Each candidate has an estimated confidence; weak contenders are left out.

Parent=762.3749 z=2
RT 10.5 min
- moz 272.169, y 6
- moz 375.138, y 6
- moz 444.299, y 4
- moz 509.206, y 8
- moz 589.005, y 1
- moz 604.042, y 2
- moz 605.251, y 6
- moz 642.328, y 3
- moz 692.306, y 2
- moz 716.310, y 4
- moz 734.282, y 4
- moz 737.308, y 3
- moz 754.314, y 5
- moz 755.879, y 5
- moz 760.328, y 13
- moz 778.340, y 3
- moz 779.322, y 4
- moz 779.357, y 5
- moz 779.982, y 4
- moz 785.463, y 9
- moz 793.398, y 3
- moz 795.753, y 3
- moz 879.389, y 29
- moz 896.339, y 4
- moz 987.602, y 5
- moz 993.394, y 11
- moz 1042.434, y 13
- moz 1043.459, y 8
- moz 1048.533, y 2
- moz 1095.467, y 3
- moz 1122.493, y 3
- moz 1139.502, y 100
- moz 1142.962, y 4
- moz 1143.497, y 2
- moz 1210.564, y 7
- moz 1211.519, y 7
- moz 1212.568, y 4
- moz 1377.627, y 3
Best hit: ISLAPYTQDMQEK (confident, 99%)
PTMs: none
Error: +1.0 ppm
Matched intensity: 56%
Cleavages seen: 6 of 12
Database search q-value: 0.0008
Neutral mass: 1522.735 Da
Peak labels: y6-H2O (760.328), y6 (778.340), y7 (879.389), y8 (1042.434), y9-NH3 (1122.493), y9 (1139.502), y10 (1210.564), b12 (1377.627)

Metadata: Protease used: trypsin.